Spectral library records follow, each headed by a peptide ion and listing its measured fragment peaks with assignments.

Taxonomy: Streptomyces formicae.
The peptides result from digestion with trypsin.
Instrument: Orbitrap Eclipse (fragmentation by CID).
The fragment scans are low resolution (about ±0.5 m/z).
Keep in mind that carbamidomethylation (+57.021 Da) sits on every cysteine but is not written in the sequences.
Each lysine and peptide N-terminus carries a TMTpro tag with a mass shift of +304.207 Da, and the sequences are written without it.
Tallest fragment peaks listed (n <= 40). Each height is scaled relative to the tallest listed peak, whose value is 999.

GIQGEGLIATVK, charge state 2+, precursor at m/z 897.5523
1. 451.4/443 = y1
2. 550.3/244 = y2
3. 603.4/308 = b3
4. 651.4/391 = y3
5. 722.5/546 = y4
6. 789.4/414 = b5
7. 835.5/166 = y5
8. 861.3/149
9. 861.7/156
10. 862.3/538
11. 862.9/614
12. 865.6/120
13. 870.4/116
14. 871.4/233
15. 879.5/192
16. 880.4/164
17. 882.4/125
18. 888.4/527 = precursor-H2O++
19. 889.0/141
20. 959.5/391 = b7
21. 1005.7/535 = y7
22. 1006.5/119 = y7 iso1
23. 1072.6/609 = b8
24. 1143.6/422 = b9
25. 1166.7/130
26. 1175.5/258
27. 1191.7/280 = y9
28. 1226.7/146 = b10-H2O
29. 1244.7/316 = b10
30. 1319.9/123 = y10
31. 1325.7/309 = b11-H2O
32. 1326.8/117
33. 1343.7/185 = b11
34. 1521.8/161
35. 1522.7/171
36. 1564.9/242
37. 1637.0/174
38. 1637.9/503
39. 1639.0/999
40. 1639.9/273
P(correct): 0.99

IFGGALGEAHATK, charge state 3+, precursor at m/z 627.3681
1. 371.7/148
2. 380.7/271 = y4++
3. 416.2/213 = y5++
4. 418.3/125 = b1
5. 432.2/83 = b6++
6. 451.3/337 = y1
7. 460.8/158 = b7++
8. 509.3/105 = y7++
9. 552.3/999 = y2
10. 553.4/134 = y2 iso1
11. 601.0/123
12. 605.4/200 = y3-H2O or b3-NH3
13. 606.4/116
14. 615.4/342
15. 615.8/135
16. 621.3/251
17. 621.6/165 = precursor-H2O+++
18. 623.4/94 = y3
19. 664.8/630 = b11++
20. 665.4/340
21. 715.4/209 = b12++
22. 716.0/102
23. 731.9/100 = y12++
24. 750.5/325 = b5
25. 760.4/265 = y4
26. 860.0/81
27. 860.5/307
28. 860.9/321
29. 861.4/204
30. 861.9/224
31. 862.5/191
32. 863.0/356
33. 863.6/615 = b6
34. 864.5/116 = b6 iso1
35. 1049.6/258 = b8
36. 1050.6/139 = b8 iso1
37. 1096.6/100
38. 1097.5/94
39. 1120.6/542 = b9
40. 1121.6/262 = b9 iso1
P(correct): 0.99

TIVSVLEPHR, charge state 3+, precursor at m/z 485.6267
1. 326.1/156 = y5++
2. 344.2/278
3. 344.7/178
4. 353.2/178
5. 393.8/612 = b5-H2O++
6. 394.3/440
7. 402.8/324 = b5++
8. 403.3/153
9. 409.2/999 = y3
10. 410.2/388 = y3 iso1
11. 412.2/117
12. 419.2/195 = y7++
13. 419.7/138
14. 420.2/121
15. 438.7/128
16. 451.3/143
17. 459.3/367 = b6++
18. 459.7/171
19. 468.1/320
20. 469.2/126
21. 472.3/111
22. 474.2/237
23. 474.7/136
24. 477.0/489
25. 519.3/310 = b2
26. 520.3/170
27. 538.3/645 = y4
28. 539.3/299 = y4 iso1
29. 618.4/329 = b3
30. 619.4/154 = b3 iso1
31. 651.4/710 = y5
32. 652.3/439
33. 687.5/350 = b4-H2O
34. 688.5/210
35. 705.5/253 = b4
36. 751.4/131
37. 804.6/392 = b5
38. 805.5/265 = b5 iso1
39. 837.5/140 = y7
40. 838.4/185
P(correct): 0.99